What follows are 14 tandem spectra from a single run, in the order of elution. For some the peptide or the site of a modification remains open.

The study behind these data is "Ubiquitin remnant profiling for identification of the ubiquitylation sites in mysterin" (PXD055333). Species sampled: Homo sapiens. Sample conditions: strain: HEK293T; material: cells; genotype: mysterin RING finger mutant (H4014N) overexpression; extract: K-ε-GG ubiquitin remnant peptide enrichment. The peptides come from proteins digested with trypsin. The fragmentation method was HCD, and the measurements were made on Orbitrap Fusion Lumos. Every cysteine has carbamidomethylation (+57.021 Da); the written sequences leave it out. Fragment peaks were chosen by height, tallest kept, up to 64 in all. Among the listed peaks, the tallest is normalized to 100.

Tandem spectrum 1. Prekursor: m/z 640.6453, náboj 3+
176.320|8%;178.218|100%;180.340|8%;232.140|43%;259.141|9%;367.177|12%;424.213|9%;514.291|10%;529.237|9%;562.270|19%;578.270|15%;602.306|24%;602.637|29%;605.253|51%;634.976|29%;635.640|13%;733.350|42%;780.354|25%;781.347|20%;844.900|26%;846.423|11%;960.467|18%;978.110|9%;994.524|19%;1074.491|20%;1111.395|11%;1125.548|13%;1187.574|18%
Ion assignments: [(232.140, "y2+ +GR"), (605.253, "y5+ +EED"), (733.350, "y6+ +K"), (367.177, "y6++"), (846.423, "y7+ +L"), (562.270, "y9++ +YN"), (602.306, "y14+++"), (960.467, "b7+"), (1074.491, "b8+ +N"), (1187.574, "b9+ +L"), (844.900, "b13++"), (780.354, "b6-NH3+"), (529.237, "b8-NH3++"), (634.976, "p-NH3+++"), (602.637, "y14+++ M+1")]
Best hit: DK(+114.04)RPEGYNLKEEDGR
Confidence: probable
Elemental formula: C79H126N26O30; Calculated monoisotopic mass: 1918.9133 Da; Bonds covered: 7 of 14; From protein: Serine/threonine-protein phosphatase 2A 55 kDa regulatory subunit B alpha isoform (PPP2R2A, P63151); Position in protein: 128-142

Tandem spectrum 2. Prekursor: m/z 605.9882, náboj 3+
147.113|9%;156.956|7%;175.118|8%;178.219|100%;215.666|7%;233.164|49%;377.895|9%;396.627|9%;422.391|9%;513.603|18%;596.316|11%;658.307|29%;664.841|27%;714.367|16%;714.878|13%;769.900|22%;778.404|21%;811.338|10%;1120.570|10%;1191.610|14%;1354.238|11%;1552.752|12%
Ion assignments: [(147.113, "y1+ +K"), (1120.570, "y9+"), (1191.610, "y10+ +A"), (596.316, "y10++"), (664.841, "y11++ +H"), (714.367, "y12++ +V"), (778.404, "y13++ +Q"), (769.900, "y13-NH3++"), (233.164, "a2+")]
Best hit: FLQVHASSGHK(+114.04)YSLK
Confidence: probable
Runners-up: FLQVHASSGHKYSLK(+114.04), outside chance
Elemental formula: C82H126N24O23; Calculated monoisotopic mass: 1814.9428 Da; Bonds covered: 6 of 14; From protein: Protein pelota homolog (PELO, Q9BRX2); Position in protein: 240-254

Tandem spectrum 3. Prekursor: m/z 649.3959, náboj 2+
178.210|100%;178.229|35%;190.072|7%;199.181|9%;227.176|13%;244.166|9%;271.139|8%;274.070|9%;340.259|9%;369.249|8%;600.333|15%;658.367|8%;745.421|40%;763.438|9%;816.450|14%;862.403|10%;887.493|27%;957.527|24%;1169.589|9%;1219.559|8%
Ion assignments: [(745.421, "y6+"), (816.450, "y7+ +A"), (887.493, "y8+ +A"), (227.176, "b2+ +IL"), (340.259, "b3+ +L"), (199.181, "a2+"), (369.249, "int LLAA")]
Best hit: ILLAAAPTSK(+114.04)AK
Confidence: probable
Runners-up: ILLAAAPTSKAK(+114.04), outside chance
Elemental formula: C58H104N16O17; Calculated monoisotopic mass: 1296.7765 Da; Bonds covered: 5 of 11

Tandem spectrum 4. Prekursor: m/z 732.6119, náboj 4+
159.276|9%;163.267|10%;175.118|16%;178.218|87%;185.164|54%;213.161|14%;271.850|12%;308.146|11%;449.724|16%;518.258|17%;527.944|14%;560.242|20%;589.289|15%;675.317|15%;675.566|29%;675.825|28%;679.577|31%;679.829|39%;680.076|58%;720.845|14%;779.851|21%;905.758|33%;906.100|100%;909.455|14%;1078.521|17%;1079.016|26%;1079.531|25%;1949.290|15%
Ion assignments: [(175.118, "y1+ +R"), (518.258, "y4+ +VED"), (589.289, "y5+ +A"), (779.851, "y13++"), (1078.521, "y18++"), (905.758, "y23+++"), (213.161, "b2+ +VL"), (185.164, "a2+"), (560.242, "int PGMHH"), (906.100, "y23+++ M+1"), (1079.016, "y18++ M+1")]
Best hit: VLPGMHHPIQMKPADSEK(+114.04)NNAVEDR
Confidence: probable
Elemental formula: C123H199N39O40S2; Calculated monoisotopic mass: 2926.4178 Da; Bonds covered: 6 of 24; From protein: CUGBP Elav-like family member 1 (CELF1, Q92879); Position in protein: 84-108

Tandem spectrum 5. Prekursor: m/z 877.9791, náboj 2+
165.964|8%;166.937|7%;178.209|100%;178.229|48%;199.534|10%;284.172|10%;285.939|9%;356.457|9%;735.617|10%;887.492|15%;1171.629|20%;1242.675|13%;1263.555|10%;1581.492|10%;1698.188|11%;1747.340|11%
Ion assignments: [(887.492, "y9+"), (1171.629, "y12+ +GNL"), (1242.675, "y13+ +A")]
Best hit: VNGK(+114.04)AGNLGGGVVTIER
Confidence: uncertain

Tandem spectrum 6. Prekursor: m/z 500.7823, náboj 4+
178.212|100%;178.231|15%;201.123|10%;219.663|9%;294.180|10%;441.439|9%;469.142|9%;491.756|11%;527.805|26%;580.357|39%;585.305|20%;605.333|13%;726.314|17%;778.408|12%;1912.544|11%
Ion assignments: [(294.180, "y2+ +FK"), (585.305, "y5+ +GSF"), (605.333, "y10++"), (580.357, "b5+"), (491.756, "y8-NH3++"), (527.805, "b10-H2O++")]
Best hit: LRPVNPNPLATK(+114.04)GSFFK
Confidence: probable
Elemental formula: C92H146N26O24; Calculated monoisotopic mass: 1999.1003 Da; Bonds covered: 4 of 16; From protein: RNA-binding protein FXR2 (FXR2, P51116); Position in protein: 122-138

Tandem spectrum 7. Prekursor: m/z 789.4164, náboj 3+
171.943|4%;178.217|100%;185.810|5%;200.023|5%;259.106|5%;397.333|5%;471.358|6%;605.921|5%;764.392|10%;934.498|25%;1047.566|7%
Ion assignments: [(764.392, "y6+"), (934.498, "y8+ +GI"), (1047.566, "y9+ +L")]
Best hit: LAYKQEEQSK(+114.04)LGIFENLNK
Confidence: outside chance
Runners-up: LAYK(+114.04)QEEQSKLGIFENLNK, outside chance

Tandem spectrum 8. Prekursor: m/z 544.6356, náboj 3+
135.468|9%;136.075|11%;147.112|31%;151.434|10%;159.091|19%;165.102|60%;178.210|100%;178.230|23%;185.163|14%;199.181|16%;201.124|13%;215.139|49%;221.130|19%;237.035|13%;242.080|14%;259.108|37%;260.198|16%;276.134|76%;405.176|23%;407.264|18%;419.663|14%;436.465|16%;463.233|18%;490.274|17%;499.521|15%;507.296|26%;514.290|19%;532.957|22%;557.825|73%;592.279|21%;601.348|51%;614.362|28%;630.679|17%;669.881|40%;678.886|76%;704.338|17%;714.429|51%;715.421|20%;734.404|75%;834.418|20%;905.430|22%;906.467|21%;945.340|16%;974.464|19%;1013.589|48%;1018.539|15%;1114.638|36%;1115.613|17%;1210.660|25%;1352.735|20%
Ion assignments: [(147.112, "y1+ +K"), (260.198, "y2+ +L"), (407.264, "y3+ +F"), (601.348, "y5+ +GH"), (714.429, "y6+ +L"), (1013.589, "y8+ +GK(+114.04)"), (507.296, "y8++"), (1114.638, "y9+ +T"), (557.825, "y9++"), (614.362, "y10++ +I"), (678.886, "y11++ +E"), (276.134, "b2+ +FQ"), (405.176, "b3+ +E"), (669.881, "y11-H2O++"), (259.108, "b2-NH3+"), (215.139, "int IT")]
Best hit: FQEITGK(+114.04)LGHFLK
Confidence: secure
Elemental formula: C76H118N20O20; Calculated monoisotopic mass: 1630.8831 Da; Bonds covered: 9 of 12; From protein: HBS1-like protein (HBS1L, Q9Y450); Position in protein: 418-430

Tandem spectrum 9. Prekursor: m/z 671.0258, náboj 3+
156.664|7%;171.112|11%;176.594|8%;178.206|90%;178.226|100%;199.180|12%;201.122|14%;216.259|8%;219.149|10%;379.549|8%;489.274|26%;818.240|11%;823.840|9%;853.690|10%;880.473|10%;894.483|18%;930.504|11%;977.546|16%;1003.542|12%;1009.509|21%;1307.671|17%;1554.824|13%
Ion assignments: [(894.483, "y6+"), (1009.509, "y7+ +D"), (1307.671, "y10+ +ANL"), (171.112, "b2+ +LG")]
Best hit: LGSTVFVANLDYK(+114.04)VGWK
Confidence: probable
Elemental formula: C94H143N23O26; Calculated monoisotopic mass: 2010.0575 Da; Bonds covered: 4 of 16; From protein: Heterogeneous nuclear ribonucleoprotein M (HNRNPM, P52272); Position in protein: 202-218

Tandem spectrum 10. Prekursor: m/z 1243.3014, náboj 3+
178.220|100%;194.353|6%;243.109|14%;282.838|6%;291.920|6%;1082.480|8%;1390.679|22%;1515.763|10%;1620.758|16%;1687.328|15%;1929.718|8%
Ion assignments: [(1390.679, "y12+"), (1620.758, "y14+ +TE"), (1515.763, "y25++"), (243.109, "b2+ +NQ")]
Best hit: NQITQLESLK(+114.04)QLHEFAITEPLVTFQGETENR
Confidence: uncertain

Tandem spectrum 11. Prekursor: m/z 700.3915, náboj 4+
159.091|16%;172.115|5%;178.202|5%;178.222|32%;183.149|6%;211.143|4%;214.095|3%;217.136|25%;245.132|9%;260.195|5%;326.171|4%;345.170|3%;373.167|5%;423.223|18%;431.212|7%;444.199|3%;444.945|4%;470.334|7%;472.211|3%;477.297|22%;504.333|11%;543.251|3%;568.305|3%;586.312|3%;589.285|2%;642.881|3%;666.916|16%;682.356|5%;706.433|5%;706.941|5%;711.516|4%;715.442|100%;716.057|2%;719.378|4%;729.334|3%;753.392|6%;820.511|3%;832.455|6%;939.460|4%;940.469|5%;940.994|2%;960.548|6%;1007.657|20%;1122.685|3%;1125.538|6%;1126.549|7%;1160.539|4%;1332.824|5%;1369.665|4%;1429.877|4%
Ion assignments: [(260.195, "y2+ +LK"), (470.334, "y4+ +PI"), (711.516, "y6+ +IK"), (1007.657, "y9+ +PQA"), (504.333, "y9++"), (1122.685, "y10+ +D"), (1332.824, "y12+ +PL"), (666.916, "y12++"), (444.945, "y12+++"), (1429.877, "y13+ +P"), (715.442, "y13++"), (477.297, "y13+++"), (820.511, "y15++ +PL"), (245.132, "b2+ +MI"), (431.212, "b3+ +W"), (1369.665, "b10+"), (706.433, "y13-H2O++"), (217.136, "a2+"), (183.149, "int PL-CO"), (211.143, "int PL"), (326.171, "int DPL"), (345.170, "int WW-CO"), (373.167, "int WW"), (423.223, "int DPLP"), (444.199, "int WWA"), (472.211, "int NK(+114.04)D"), (543.251, "int ANK(+114.04)D"), (568.305, "int K(+114.04)DPL"), (159.091, "imm. W"), (706.941, "y13-H2O++ M+1")]
Best hit: MIWWANK(+114.04)DPLPPLDPQAIKPILK
Confidence: probable
Elemental formula: C133H208N32O32S; Calculated monoisotopic mass: 2797.5353 Da; Bonds covered: 10 of 22; From protein: Stalled ribosome sensor GCN1 (GCN1, Q92616); Position in protein: 2573-2595

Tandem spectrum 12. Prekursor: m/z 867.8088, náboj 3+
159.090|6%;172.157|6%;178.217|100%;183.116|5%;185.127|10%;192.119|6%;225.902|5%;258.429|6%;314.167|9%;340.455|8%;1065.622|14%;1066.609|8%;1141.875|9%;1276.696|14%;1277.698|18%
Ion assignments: [(1065.622, "y8+"), (1276.696, "y10+ +PN"), (185.127, "b2+ +IA"), (314.167, "b3+ +E"), (159.090, "imm. W"), (1277.698, "y10+ M+1")]
Best hit: IAEIIK(+114.04)EDLWPNPLQYYLLR
Confidence: uncertain

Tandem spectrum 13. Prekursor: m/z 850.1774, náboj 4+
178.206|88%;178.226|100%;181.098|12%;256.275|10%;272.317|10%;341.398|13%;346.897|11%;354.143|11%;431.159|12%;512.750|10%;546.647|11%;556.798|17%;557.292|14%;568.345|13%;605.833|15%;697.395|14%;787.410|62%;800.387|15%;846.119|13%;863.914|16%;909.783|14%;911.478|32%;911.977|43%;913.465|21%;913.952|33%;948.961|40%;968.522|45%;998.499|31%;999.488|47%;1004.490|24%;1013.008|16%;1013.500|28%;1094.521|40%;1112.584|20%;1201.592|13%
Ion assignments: [(787.410, "y6+"), (999.488, "y8+ +PD"), (863.914, "y14++"), (948.961, "y16++ +AV"), (1013.008, "y17++ +Q"), (1094.521, "y18++ +Y"), (431.159, "b4+"), (998.499, "b9+"), (605.833, "b11++ +LV"), (1004.490, "y17-NH3++")]
Best hit: (+42.01)-MEGAKPTLQLVYQAVQALYHDPDPSGK(+114.04)ER
Confidence: probable
Elemental formula: C149H233N41O48S; Calculated monoisotopic mass: 3396.6772 Da; Bonds covered: 8 of 28; From protein: Transportin-3 (TNPO3, Q9Y5L0); Position in protein: 1-29

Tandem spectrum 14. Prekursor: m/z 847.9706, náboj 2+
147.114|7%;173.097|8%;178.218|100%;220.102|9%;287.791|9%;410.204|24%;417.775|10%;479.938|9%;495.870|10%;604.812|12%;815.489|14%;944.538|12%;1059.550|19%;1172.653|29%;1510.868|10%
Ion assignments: [(147.114, "y1+ +K"), (815.489, "y6+"), (944.538, "y7+ +E"), (1059.550, "y8+ +D"), (1172.653, "y9+ +L"), (410.204, "b4+")]
Best hit: (-17.03)-QAVQILDELAEK(+114.04)LK
Confidence: probable
Elemental formula: C75H127N19O25; Calculated monoisotopic mass: 1693.9251 Da; Bonds covered: 6 of 13; From protein: Endophilin-A2 (SH3GL1, Q99961); Position in protein: 228-241